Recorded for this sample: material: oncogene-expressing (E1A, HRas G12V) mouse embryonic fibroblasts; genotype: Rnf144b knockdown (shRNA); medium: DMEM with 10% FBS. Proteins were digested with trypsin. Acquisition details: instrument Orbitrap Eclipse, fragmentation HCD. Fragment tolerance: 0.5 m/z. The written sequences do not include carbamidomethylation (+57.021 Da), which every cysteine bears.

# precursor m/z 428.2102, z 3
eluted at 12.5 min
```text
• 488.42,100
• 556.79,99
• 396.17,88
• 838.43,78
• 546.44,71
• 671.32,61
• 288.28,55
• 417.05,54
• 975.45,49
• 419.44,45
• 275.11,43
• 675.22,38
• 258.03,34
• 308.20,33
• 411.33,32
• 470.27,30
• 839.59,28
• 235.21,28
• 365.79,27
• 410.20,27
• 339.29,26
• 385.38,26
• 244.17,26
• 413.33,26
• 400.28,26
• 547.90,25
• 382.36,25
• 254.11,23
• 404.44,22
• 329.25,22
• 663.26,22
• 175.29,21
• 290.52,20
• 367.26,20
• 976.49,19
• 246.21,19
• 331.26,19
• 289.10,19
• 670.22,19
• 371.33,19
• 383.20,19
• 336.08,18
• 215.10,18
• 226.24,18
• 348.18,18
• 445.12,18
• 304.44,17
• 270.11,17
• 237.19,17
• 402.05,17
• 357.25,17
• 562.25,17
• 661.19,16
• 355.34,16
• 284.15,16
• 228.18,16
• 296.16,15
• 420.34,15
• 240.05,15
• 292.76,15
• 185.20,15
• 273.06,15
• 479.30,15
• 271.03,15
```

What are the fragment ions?
175.29 → y1
288.28 → y2
308.20 → b3
400.28 → y3-NH3
417.05 → y3
419.44 → y6++
445.12 → b4
488.42 → y7++
546.44 → y4
556.79 → y8++
675.22 → y5
838.43 → y6
839.59 → y6 isotope
975.45 → y7
976.49 → y7 isotope

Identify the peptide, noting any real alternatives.
#1 AVHHYEEELR, probability 0.99

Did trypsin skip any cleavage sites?
It has none.

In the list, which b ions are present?
b3 and b4.